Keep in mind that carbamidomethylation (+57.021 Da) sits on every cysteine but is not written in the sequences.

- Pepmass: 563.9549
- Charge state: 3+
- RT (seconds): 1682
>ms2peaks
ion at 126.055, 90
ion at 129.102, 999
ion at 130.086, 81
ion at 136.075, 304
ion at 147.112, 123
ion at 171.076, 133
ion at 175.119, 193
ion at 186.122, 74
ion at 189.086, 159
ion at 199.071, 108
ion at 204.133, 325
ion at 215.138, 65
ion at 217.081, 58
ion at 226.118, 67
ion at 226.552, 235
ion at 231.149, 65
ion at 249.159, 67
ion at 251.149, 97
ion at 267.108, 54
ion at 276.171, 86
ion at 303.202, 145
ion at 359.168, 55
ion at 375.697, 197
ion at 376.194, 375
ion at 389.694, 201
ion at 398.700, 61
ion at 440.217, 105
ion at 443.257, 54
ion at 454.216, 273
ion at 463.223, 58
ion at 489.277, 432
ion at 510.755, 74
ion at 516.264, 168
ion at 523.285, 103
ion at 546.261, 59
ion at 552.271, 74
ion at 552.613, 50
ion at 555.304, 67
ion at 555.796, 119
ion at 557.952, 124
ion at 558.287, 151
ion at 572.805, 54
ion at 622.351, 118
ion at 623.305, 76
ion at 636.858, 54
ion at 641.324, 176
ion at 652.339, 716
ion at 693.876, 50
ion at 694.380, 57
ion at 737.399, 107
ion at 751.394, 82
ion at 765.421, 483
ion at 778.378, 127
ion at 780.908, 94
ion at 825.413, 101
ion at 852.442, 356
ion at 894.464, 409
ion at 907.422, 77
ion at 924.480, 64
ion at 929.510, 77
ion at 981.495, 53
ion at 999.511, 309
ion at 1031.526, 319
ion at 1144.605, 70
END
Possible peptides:
1. ESSNKIHELYINSR	99%
Mods: none; Chemical formula: C72H116N22O25; Intensity explained: 56%; Bond coverage: 12 of 13; Organism: Fervidobacterium pennivorans; Order not shown by the fragments: N12-S13
Ion assignments:
m/z 136.075: immonium Y
m/z 175.119: y1
m/z 189.086: a2
m/z 199.071: b2-H2O
m/z 217.081: b2
m/z 251.149: IH internal
m/z 267.108: HE internal
m/z 359.168: y3-NH3
m/z 376.194: y3
m/z 389.694: b7-H2O^2
m/z 398.700: b7^2
m/z 443.257: SNKI internal
m/z 454.216: b8-H2O^2
m/z 463.223: b8^2
m/z 489.277: y4
m/z 510.755: b9-H2O^2
m/z 516.264: y8^2
m/z 557.952: prec-H2O^3
m/z 558.287: prec-NH3^3
m/z 572.805: y9^2
m/z 636.858: y10^2
m/z 641.324: b6-H2O
m/z 652.339: y5
m/z 693.876: y11^2
m/z 694.380: y11^2 13C
m/z 737.399: y12^2
m/z 765.421: y6
m/z 778.378: b7-H2O
m/z 780.908: y13^2
m/z 894.464: y7
m/z 907.422: b8-H2O
m/z 1031.526: y8
m/z 1144.605: y9

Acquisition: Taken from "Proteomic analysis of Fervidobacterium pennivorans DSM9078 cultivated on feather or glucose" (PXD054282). The sample was obtained from Fervidobacterium pennivorans DSM 9078. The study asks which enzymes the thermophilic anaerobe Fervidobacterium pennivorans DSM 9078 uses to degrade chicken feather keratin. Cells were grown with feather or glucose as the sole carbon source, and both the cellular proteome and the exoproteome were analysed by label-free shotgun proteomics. Experimental condition: strain: DSM 9078; genome: CP003260. The proteins had been digested by trypsin. The instrument in this experiment was Orbitrap Exploris 480.